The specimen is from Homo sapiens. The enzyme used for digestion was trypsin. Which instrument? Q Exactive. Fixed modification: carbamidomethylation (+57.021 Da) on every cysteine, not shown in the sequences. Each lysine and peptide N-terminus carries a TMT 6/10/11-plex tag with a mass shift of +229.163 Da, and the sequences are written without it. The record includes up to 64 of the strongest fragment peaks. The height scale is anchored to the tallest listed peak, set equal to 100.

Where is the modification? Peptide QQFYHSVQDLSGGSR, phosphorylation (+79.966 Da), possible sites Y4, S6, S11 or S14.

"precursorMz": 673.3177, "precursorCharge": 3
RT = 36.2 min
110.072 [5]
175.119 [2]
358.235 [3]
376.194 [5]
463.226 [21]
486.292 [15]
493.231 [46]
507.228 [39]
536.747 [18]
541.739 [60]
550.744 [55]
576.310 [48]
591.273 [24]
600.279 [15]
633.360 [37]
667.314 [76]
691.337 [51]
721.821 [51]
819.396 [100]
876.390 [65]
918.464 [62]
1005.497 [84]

Placement on Y4 fits b(5)^2+ at 507.228, b(4) at 876.390 and y(10) at 1005.497; placement on S6 does not. Y4, not S11, is consistent with y(8) at 819.396, b(4) at 876.390 and y(10) at 1005.497. When tested against y(8) at 819.396, b(4) at 876.390 and y(10) at 1005.497, the placement at Y4 holds and the placement at S14 does not. The modified residue is Y4: QQFY(ph)HSVQDLSGGSR.

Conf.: 99%
Ions assigned: 175.119 y(1), 376.194 y(4), 463.226 y(5), 576.310 y(6), 691.337 y(7), 819.396 y(8), 918.464 y(9), 1005.497 y(10), 358.235 b(1), 486.292 b(2), 633.360 b(3), 876.390 b(4), 507.228 b(5)^2+, 550.744 b(6)^2+, 600.279 b(7)^2+, 721.821 b(9)^2+, 541.739 b(6)-H2O^2+, 591.273 b(7)-H2O^2+, 667.314 p-H2O^3+, 110.072 immonium H